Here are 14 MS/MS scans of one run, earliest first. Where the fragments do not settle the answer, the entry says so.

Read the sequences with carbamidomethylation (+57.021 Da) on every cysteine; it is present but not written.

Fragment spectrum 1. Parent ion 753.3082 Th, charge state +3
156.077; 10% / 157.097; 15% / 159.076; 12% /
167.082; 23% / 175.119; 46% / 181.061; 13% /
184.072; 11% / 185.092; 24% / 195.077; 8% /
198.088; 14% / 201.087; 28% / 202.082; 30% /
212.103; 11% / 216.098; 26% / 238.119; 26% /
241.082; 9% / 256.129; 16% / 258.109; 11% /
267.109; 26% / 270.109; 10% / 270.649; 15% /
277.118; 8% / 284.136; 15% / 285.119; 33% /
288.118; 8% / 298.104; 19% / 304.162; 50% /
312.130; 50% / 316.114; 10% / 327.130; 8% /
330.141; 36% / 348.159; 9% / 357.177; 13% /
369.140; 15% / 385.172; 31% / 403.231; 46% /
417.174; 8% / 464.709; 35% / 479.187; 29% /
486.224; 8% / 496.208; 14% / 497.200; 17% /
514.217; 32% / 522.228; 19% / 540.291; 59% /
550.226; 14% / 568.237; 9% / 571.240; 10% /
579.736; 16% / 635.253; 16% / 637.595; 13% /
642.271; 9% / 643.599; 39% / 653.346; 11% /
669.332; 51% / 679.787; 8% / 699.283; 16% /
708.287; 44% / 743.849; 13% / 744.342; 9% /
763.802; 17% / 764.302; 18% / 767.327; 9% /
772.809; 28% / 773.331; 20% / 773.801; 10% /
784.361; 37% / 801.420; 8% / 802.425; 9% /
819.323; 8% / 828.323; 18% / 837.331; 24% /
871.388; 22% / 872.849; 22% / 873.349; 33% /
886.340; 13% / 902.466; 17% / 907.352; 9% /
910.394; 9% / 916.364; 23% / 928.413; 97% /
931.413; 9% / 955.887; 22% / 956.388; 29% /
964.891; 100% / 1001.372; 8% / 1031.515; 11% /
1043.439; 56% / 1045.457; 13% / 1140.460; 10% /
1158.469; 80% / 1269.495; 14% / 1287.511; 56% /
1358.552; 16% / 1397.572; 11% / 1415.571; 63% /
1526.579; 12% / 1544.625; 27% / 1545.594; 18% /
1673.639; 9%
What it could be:
  AGSNPSAEEGAEDDGSDEHVER [99%]
Mods: none; Neutral mass: 2256.903 Da
Marked peaks:
157.097,internal PS-CO
159.076,internal SA
167.082,internal PS-H2O
175.119,y1
184.072,internal SN-H2O
185.092,internal PS
198.088,b3-H2O
201.087,internal AE
202.082,internal SN
212.103,internal NP
216.098,b3
238.119,internal PSA-H2O
256.129,internal PSA
258.109,internal EGA
267.109,internal EH
270.109,internal SAE-H2O
270.649,y4 2+
288.118,internal SAE
298.104,internal EEG-H2O
304.162,y2
312.130,b4-H2O
316.114,internal EEG
330.141,b4
385.172,internal PSAE
403.231,y3
464.709,y8 2+
497.200,b6-NH3
514.217,internal PSAEE
522.228,y9 2+
540.291,y4
568.237,b7-NH3
571.240,internal PSAEEG
579.736,y10 2+
635.253,y11-H2O 2+
669.332,y5
699.283,y13-H2O 2+
708.287,y13 2+
763.802,y14-H2O 2+
764.302,y14-NH3 2+
767.327,y6-NH3
772.809,y14 2+
784.361,y6
828.323,y15-H2O 2+
837.331,y15 2+
871.388,y7
872.849,y16 2+
873.349,y16 2+ isotope
907.352,y17-H2O 2+
910.394,y8-H2O
916.364,y17 2+
928.413,y8
955.887,y18-H2O 2+
956.388,y18-NH3 2+
964.891,y18 2+
1043.439,y9
1140.460,y10-H2O
1158.469,y10
1269.495,y11-H2O
1287.511,y11
1358.552,y12
1415.571,y13
1544.625,y14
1673.639,y15

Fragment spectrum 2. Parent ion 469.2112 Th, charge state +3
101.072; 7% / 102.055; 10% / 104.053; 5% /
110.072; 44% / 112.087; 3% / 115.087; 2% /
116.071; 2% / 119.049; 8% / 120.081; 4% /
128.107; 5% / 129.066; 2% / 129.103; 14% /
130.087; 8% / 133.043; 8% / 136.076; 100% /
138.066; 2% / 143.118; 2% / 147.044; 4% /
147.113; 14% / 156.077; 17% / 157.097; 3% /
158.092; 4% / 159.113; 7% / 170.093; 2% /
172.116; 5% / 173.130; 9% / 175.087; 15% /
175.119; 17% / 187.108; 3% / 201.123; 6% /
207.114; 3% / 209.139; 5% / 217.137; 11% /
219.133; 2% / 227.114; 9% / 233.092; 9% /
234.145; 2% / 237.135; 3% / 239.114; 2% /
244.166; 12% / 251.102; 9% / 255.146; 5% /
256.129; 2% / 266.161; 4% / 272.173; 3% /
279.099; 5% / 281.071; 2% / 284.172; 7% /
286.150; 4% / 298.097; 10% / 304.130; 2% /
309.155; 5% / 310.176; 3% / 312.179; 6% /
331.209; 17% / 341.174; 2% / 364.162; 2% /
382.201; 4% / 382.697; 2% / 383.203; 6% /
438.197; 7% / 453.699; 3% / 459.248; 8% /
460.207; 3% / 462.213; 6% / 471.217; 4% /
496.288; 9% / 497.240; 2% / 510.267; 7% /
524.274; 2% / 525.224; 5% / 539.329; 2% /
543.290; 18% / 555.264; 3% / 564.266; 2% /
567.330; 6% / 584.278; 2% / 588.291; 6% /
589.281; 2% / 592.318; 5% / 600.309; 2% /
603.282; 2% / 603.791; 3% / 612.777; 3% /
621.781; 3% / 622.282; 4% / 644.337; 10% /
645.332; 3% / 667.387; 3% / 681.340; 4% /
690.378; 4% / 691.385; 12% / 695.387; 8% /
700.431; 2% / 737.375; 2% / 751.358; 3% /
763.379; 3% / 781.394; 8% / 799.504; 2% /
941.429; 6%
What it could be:
  YDSVCHTPDGVR [99%]
Mods: only the fixed ones; Neutral mass: 1404.612 Da
Marked peaks:
110.072,immonium H
112.087,immonium R-NH3
133.043,immonium C(cam)
136.076,immonium Y
158.092,y1-NH3
175.119,y1
251.102,a2
279.099,b2
331.209,y3
382.201,y7-H2O 2+
462.213,y8-H2O 2+
471.217,y8 2+
543.290,y5
555.264,y10-H2O 2+
564.266,y10 2+
612.777,y11-H2O 2+
621.781,y11 2+
622.282,y11 2+ isotope
644.337,y6
763.379,y7-H2O
781.394,y7
941.429,y8

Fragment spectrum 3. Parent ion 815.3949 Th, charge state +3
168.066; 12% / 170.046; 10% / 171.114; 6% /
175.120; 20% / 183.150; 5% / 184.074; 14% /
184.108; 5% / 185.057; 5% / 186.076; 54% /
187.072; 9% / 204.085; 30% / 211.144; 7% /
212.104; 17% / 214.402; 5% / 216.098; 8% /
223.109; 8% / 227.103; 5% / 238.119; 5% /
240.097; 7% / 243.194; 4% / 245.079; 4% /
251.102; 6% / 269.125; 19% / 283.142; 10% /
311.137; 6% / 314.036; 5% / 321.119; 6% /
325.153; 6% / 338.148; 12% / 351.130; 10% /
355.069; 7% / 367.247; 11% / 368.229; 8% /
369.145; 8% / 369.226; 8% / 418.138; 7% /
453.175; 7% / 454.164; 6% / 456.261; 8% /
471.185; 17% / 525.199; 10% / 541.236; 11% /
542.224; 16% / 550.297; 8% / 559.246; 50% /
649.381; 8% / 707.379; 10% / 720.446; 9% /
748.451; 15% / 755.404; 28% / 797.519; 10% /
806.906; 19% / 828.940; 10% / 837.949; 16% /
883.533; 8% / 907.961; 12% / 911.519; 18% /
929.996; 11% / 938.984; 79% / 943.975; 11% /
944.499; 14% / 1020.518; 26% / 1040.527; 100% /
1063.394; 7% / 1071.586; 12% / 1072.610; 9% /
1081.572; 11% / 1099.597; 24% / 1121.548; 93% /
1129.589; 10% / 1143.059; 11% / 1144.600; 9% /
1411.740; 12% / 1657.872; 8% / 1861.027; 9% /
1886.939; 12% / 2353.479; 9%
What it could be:
  PIRPGQVYTSPSAGMSQGAPNGSNA [90%]
Mods: none; Neutral mass: 2443.163 Da
Marked peaks:
175.120,b3-H2O 2+
183.150,a2
187.072,y2-NH3
211.144,b2
216.098,internal SAG
269.125,internal PNG
283.142,internal PGQ
367.247,b3
456.261,b8 2+
541.236,y6-H2O
542.224,y6-NH3
550.297,b10 2+
559.246,y6
649.381,b6
748.451,b7
806.906,b16-NH3 2+
907.961,b18 2+
911.519,b8
1099.597,b10
1411.740,b14

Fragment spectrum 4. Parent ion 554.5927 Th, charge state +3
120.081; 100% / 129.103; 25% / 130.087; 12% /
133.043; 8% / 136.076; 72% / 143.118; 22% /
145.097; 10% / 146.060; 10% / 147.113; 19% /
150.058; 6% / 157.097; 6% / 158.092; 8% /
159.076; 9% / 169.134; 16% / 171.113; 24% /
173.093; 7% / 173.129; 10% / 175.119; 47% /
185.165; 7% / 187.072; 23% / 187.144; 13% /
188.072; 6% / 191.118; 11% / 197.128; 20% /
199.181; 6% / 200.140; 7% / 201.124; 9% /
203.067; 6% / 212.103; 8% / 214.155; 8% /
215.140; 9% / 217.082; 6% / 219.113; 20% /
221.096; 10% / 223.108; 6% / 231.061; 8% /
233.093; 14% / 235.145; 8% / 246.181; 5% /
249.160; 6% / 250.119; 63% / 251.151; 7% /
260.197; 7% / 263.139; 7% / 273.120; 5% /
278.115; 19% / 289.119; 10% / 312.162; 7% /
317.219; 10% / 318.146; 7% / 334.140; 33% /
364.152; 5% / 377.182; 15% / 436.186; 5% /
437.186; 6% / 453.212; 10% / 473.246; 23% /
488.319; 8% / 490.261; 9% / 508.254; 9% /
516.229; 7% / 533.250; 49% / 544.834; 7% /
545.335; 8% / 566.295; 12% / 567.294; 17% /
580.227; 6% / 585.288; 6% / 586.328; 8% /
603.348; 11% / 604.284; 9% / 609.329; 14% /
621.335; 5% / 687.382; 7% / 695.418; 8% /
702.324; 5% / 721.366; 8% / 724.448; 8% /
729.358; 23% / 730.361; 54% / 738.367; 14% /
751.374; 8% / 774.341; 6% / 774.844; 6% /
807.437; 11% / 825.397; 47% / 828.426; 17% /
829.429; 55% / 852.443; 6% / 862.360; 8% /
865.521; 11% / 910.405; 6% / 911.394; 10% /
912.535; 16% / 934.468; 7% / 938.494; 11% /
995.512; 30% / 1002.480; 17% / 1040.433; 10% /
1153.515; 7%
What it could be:
  IGEAHLECFAPCTR selected as M+1 [99%]
Mods: only the fixed ones; Neutral mass: 1660.756 Da (M+1 peak)
Marked peaks:
120.081,immonium F
133.043,immonium C(cam)
143.118,a2
158.092,y1-NH3
171.113,b2
175.119,y1
508.254,b5
516.229,y4-NH3
533.250,y4
604.284,y5
621.335,b6
774.341,y13 2+
774.844,y13 2+ isotope
910.405,b8
911.394,y7
1040.433,y8
1153.515,y9

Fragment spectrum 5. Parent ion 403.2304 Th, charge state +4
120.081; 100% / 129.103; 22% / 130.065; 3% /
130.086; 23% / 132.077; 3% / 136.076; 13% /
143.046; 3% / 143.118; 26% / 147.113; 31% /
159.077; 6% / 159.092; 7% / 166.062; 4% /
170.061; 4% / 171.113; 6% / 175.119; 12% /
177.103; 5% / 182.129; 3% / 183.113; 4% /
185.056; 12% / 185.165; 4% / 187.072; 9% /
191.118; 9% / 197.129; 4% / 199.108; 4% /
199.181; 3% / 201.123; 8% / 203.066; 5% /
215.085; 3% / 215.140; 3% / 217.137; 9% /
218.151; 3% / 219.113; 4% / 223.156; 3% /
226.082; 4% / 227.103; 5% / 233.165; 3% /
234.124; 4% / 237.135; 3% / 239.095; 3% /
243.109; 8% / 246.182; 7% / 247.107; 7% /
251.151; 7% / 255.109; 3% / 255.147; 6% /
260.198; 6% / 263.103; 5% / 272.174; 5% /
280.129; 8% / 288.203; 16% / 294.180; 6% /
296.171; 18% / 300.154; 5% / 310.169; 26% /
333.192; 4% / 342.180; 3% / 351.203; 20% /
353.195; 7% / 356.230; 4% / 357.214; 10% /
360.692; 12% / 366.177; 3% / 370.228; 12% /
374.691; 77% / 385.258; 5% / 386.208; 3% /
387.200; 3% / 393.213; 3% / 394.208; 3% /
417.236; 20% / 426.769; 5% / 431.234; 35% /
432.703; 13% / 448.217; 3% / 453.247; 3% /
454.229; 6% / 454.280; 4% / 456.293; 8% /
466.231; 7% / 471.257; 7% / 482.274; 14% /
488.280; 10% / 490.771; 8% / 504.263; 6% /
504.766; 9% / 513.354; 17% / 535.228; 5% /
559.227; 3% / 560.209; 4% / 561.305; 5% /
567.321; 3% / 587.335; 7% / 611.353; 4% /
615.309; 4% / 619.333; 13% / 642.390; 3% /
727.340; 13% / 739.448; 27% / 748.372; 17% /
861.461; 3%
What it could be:
  DRPIHEIFLNQVK selected as M+1 [99%]
Mods: none; Neutral mass: 1608.892 Da (M+1 peak)
Marked peaks:
120.081,immonium F
129.103,y1-H2O
130.086,y1-NH3
147.113,y1
223.156,internal IH-CO
243.109,internal NQ
246.182,y2
251.151,internal IH
255.109,b2-NH3
310.169,b5 2+
342.180,internal NQV
356.230,y3-H2O
357.214,y3-NH3
366.177,b6-NH3 2+
374.691,b6 2+
431.234,b7 2+
454.280,a4
471.257,y4-NH3
482.274,b4
488.280,y4
504.766,b8 2+
561.305,b9 2+
619.333,b5
748.372,b6
861.461,b7

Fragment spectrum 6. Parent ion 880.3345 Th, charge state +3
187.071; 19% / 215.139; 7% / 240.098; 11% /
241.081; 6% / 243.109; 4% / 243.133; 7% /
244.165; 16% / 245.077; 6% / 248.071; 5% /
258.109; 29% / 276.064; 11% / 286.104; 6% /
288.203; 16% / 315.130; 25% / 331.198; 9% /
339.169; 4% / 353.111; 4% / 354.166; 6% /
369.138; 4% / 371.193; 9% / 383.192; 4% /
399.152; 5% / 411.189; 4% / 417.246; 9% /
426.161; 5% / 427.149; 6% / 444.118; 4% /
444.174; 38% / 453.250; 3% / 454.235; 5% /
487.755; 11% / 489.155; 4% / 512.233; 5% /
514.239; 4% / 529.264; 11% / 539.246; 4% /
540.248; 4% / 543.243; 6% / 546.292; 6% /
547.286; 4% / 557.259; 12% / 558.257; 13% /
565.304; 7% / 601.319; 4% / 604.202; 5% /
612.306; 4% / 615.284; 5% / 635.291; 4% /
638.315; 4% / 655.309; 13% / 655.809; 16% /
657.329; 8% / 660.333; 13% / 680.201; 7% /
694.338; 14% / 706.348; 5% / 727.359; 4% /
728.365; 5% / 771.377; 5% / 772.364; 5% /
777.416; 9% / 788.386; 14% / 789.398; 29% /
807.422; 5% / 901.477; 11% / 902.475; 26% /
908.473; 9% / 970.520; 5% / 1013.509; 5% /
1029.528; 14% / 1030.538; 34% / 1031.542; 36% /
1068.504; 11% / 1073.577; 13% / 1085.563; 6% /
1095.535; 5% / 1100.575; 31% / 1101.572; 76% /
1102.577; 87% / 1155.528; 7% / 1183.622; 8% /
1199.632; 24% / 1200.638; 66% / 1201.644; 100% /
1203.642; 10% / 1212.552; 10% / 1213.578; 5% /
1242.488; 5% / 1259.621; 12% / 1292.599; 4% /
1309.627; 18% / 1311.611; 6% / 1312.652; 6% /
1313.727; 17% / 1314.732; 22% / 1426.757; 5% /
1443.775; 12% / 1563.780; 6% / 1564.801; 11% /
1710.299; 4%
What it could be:
  DCTDGMDEEDCPGSCTIESFSPK selected as M+2 [90%]
Mods: only the fixed ones; Neutral mass: 2637.982 Da (M+2 peak)
Marked peaks:
244.165,y2
248.071,a2
276.064,b2
331.198,y3
547.286,y5-H2O
565.304,y5
655.309,y12 2+
655.809,y12 2+ isotope
680.201,b6
694.338,y6
807.422,y7
908.473,y8
1068.504,y9
1155.528,y10
1212.552,y11
1292.599,y12-NH3
1309.627,y12

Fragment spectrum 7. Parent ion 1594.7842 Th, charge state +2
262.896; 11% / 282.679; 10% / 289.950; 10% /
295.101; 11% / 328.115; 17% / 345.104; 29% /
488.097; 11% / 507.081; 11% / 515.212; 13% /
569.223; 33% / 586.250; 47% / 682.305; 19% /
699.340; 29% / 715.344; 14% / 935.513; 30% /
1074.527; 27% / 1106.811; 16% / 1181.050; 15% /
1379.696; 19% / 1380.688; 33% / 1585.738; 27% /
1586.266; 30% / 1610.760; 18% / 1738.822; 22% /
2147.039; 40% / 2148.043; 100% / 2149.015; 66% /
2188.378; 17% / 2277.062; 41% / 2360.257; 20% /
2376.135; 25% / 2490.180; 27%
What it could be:
  DNDVAAIIVEPIQ[+0.9840]AEGGDHYGSPAFFQGLR selected as M+1 [70%]
  DNDVAAIIVEPIQAEGGDHYGSPAFFQGLR selected as M+2 [20%]
Either deamidation, or the instrument picked a heavier isotope.
Neutral mass: 3187.554 Da (M+1 peak)
Marked peaks under the best match:
345.104,b3
515.212,b5
569.223,b6-NH3
586.250,b6
682.305,b7-NH3
699.340,b7
935.513,y8
1074.527,y20 2+
1379.696,b13
1585.738,p-NH3 2+
2148.043,y20
2149.015,b21-NH3
2277.062,y21
2376.135,y22

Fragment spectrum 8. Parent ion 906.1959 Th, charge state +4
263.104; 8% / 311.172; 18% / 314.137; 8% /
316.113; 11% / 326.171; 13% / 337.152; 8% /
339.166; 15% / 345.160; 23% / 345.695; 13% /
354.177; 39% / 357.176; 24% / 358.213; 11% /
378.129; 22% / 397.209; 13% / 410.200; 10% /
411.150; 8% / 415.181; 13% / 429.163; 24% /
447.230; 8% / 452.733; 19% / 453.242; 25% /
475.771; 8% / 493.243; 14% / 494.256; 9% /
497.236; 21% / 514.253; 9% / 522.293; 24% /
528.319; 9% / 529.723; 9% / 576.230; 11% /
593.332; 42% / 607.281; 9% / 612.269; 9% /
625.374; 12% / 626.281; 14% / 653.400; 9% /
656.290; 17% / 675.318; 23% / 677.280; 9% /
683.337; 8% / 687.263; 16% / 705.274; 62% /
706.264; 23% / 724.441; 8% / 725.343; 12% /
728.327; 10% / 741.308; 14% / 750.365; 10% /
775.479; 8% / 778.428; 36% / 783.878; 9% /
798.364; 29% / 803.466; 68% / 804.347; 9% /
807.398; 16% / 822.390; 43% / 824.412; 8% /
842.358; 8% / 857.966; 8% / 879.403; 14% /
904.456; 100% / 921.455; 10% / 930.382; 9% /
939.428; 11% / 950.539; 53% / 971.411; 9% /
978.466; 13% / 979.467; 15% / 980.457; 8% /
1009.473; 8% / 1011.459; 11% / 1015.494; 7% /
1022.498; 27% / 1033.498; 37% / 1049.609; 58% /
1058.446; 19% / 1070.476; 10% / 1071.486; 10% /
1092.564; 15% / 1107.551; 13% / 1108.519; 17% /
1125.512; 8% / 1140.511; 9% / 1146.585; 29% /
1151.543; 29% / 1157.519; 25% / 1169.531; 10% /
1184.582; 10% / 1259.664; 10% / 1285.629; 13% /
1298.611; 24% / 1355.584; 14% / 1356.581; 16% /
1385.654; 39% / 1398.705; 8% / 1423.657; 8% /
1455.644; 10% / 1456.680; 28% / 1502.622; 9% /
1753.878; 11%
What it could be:
  APVEPVPLFVPTDDFEPQQVTEDPNVGEEVVVE selected as M+1 [55%]
Neutral mass: 3620.754 Da (M+1 peak)
Marked peaks:
397.209,b4
494.256,b5
593.332,b6
775.479,a8
803.466,b8
950.539,b9
1049.609,b10
1753.878,b16

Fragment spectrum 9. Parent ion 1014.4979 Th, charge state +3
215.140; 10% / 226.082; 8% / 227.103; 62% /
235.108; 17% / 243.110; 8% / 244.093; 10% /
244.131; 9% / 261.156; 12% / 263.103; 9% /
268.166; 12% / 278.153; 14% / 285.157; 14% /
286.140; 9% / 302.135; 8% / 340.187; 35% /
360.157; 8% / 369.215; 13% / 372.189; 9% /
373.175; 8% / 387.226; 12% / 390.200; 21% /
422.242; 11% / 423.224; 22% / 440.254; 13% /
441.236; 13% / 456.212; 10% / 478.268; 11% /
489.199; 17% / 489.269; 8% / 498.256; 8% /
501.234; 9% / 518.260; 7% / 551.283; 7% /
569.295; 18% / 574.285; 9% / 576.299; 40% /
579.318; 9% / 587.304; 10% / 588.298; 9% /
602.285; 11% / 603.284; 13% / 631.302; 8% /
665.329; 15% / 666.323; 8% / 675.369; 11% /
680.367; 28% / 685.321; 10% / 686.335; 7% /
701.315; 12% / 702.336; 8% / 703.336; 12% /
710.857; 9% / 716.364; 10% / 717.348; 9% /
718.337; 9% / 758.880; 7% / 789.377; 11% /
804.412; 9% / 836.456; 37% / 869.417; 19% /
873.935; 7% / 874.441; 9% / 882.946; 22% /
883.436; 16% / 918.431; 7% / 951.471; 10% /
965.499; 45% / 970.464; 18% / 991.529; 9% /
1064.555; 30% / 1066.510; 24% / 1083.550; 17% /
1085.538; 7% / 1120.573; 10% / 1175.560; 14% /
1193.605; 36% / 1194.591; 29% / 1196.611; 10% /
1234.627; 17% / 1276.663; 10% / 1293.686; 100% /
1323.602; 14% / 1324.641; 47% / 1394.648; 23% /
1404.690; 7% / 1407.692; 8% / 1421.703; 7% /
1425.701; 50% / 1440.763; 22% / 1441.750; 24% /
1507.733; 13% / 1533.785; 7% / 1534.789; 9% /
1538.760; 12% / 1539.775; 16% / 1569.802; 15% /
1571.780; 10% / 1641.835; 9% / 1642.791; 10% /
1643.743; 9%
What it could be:
  GNILNQHTLENWLLAEQDFEVSVENK selected as M+1 [80%]
Neutral mass: 3040.472 Da (M+1 peak)
Marked peaks:
244.131,y2-NH3
261.156,y2
285.157,b3
372.189,y3-H2O
373.175,y3-NH3
390.200,y3
489.269,y4
576.299,y5
675.369,y6
702.336,b12-NH3 2+
710.857,b12 2+
758.880,b13-NH3 2+
804.412,y7
951.471,y8
991.529,b9
1066.510,y9
1120.573,b10
1234.627,b11
1323.602,y11
1394.648,y12
1507.733,y13
1533.785,b13
1534.789,b13 isotope

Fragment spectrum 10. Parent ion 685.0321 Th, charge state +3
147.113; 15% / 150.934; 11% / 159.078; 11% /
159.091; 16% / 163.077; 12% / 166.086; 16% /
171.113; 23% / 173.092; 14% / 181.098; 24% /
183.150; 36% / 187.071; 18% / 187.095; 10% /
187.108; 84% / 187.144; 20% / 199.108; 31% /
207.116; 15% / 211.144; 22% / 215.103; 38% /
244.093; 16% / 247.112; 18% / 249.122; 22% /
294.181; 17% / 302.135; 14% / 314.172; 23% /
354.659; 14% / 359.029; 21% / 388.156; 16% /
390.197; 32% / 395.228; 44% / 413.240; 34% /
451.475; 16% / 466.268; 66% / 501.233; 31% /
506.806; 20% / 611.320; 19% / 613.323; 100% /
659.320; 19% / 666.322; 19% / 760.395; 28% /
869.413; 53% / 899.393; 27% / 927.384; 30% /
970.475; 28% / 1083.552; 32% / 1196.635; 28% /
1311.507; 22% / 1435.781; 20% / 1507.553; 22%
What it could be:
  [+26.0157]-ATITAEFPILTGFFQNEK [90%]
Mods: an acetaldehyde adduct on the N-terminus; Neutral mass: 2052.074 Da
Marked peaks:
147.113,y1
159.078,internal TG
171.113,a2
173.092,internal TA
181.098,b2-H2O
183.150,internal PI-CO
199.108,b2
211.144,internal PI
244.093,internal NE
294.181,b3-H2O
302.135,internal TAE
390.197,y3
395.228,b4-H2O
413.240,b4
466.268,b5-H2O
501.233,y4-NH3
613.323,b6
760.395,b7
869.413,y7
970.475,y8
1083.552,y9
1196.635,y10

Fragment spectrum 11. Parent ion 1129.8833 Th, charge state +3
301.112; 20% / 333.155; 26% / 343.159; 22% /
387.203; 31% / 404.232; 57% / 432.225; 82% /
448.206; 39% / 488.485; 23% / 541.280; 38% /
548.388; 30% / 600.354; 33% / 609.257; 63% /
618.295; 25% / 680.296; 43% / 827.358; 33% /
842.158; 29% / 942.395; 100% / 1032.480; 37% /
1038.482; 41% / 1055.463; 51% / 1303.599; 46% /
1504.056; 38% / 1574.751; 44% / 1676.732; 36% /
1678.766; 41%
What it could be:
  FAGGVPVPVVMNLAEGATSASQFTIDFADMESK selected as M+1 [85%]
  FAGGVPVPVVMN[+0.9840]LAEGATSASQFTIDFADMESK [5%]
Either deamidation, or the instrument picked a heavier isotope.
Mods: none; Neutral mass: 3386.628 Da (M+1 peak)
Marked peaks under the best match:
333.155,b4
404.232,a5
432.225,b5
541.280,internal PVVMN
609.257,y5
680.296,y6
827.358,y7
942.395,y8
1055.463,y9
1303.599,y11
1676.732,y15

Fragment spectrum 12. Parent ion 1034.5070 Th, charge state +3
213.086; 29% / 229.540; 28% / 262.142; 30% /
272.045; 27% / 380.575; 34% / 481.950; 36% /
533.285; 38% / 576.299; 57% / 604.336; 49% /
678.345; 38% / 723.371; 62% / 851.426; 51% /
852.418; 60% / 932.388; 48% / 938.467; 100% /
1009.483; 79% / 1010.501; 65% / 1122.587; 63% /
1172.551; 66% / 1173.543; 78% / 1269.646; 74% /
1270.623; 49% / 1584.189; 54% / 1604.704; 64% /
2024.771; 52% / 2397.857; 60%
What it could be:
  GMGSQQDQVQIDTTDILFIASGAFSNLDK selected as M+2 [75%]
Neutral mass: 3100.499 Da (M+2 peak)
Marked peaks:
262.142,y2
576.299,y5
723.371,y6
851.426,y8
938.467,y9
1009.483,y10
1122.587,y11
1172.551,b11
1269.646,y12
1604.704,b15

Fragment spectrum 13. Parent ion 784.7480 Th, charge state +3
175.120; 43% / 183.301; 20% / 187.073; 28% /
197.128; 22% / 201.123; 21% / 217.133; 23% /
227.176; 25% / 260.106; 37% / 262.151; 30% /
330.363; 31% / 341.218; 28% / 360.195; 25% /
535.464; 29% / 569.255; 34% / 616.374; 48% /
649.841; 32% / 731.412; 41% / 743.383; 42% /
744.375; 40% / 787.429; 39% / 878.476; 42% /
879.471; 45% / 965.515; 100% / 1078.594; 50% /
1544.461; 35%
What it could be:
  GESVDVDLPFTLLSFDQLLSR selected as M+1 [90%]
Mods: none; Neutral mass: 2351.222 Da (M+1 peak)
Marked peaks:
175.120,y1
187.073,b2
201.123,internal LS
227.176,internal LL
262.151,y2
569.255,b6-H2O
616.374,y5
731.412,y6
878.476,y7
965.515,y8
1078.594,y9

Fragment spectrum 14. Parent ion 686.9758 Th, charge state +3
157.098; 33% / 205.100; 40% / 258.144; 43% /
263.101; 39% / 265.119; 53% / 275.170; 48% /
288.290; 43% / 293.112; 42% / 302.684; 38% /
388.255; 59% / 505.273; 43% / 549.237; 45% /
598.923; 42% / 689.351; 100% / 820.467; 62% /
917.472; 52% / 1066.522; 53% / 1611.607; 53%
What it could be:
  EDSNSTESKSSSEEDGQLK selected as M+2 [20%]
  ESEDM[+15.9949]DCTQETKKALQK selected as M+2 [10%]
The evidence is split between these peptides.
Neutral mass: 2057.906 Da (M+2 peak)
Marked peaks under the best match:
388.255,y3
689.351,y6

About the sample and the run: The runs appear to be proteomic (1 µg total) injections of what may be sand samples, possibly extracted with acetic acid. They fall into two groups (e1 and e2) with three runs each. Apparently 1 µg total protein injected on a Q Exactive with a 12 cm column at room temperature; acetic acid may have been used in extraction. Digestion was done with trypsin. The fragments were produced by HCD.